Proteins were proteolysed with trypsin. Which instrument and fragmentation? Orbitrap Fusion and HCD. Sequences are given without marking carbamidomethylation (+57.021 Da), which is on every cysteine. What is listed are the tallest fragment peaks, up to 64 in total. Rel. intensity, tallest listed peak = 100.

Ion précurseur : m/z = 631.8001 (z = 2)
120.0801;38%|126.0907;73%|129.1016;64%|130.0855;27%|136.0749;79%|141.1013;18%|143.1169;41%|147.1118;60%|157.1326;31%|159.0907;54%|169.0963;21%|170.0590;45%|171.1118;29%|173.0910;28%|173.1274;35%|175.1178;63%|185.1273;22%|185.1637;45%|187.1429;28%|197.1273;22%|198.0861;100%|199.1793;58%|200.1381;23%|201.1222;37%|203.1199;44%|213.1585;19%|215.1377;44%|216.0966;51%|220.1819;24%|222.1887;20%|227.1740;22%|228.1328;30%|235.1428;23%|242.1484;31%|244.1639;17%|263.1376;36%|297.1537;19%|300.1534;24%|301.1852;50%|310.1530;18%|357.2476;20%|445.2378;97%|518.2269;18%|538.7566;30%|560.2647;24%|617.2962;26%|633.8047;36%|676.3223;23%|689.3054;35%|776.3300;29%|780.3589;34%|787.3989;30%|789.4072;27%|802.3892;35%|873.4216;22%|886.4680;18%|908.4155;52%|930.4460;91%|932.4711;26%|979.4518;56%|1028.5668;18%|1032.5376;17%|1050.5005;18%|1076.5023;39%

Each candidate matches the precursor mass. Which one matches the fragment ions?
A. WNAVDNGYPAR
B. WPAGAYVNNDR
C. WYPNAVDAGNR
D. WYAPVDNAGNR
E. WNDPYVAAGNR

Answer: B

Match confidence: 0.99
Assigned peaks: 175.12 = y_1+, 518.23 = y_4+, 617.30 = y_5+, 780.36 = y_6+, 908.42 = y_8+, 979.45 = y_9+, 1076.50 = y_10+, 538.76 = y_10++, 297.15 = internal PAGA, 136.07 = Imm-Y, 159.09 = Imm-W